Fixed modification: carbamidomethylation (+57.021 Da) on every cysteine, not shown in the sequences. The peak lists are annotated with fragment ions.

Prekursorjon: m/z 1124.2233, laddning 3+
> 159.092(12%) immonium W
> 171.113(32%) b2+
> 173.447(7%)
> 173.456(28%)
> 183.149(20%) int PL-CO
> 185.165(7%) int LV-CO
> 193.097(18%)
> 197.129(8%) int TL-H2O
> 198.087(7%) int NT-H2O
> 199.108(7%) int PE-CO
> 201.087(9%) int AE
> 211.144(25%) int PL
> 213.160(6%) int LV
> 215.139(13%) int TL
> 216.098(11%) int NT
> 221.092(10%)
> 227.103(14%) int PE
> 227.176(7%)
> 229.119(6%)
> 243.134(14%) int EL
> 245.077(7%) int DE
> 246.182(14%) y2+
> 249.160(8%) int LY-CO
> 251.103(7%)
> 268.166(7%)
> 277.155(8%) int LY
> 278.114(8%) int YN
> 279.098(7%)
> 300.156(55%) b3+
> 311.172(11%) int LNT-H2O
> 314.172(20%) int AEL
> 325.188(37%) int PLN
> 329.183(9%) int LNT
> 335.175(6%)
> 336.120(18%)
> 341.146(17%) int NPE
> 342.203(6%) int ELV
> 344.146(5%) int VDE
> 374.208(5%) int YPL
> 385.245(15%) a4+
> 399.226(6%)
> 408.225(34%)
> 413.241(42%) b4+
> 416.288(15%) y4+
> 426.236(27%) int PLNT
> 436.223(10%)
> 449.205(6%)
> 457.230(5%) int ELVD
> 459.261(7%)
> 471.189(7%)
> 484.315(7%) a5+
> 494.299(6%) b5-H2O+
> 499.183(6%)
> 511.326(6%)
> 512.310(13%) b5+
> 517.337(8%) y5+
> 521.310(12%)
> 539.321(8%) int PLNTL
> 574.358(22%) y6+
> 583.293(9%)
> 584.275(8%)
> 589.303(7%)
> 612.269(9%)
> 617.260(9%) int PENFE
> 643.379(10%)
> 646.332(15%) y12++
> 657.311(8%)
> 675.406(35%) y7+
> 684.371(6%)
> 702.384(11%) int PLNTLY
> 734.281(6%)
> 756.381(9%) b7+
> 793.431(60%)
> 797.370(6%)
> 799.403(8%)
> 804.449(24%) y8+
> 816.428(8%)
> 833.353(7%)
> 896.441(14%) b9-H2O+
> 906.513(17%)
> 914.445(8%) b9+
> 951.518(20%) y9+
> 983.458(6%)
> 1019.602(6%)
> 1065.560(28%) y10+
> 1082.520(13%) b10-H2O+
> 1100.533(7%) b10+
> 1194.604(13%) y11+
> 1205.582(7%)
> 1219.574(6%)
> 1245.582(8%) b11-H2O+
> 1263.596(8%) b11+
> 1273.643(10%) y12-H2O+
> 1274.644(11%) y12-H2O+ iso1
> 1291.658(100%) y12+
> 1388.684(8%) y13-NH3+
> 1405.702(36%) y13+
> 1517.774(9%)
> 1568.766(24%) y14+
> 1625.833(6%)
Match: VAELVDEGTWYPLNTLYNPENFETGTGIVK at M+1 (prob. 0.90)
Backbone bonds with an ion: 20 of 29 | Order not shown by the fragments: V1-A2, D6-E7, G8-T9, P12-L16, G27-I28, V29-K30

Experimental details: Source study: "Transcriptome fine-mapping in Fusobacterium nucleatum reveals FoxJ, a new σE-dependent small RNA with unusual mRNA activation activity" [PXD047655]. The biological source of the sample is Fusobacterium nucleatum subsp. nucleatum ATCC 23726. Conditions of this sample: strain: ATCC 23726; material: cells; genome: NZ_CP028109.1. The protease here was trypsin. Note that the data were acquired on Orbitrap Fusion with HCD fragmentation.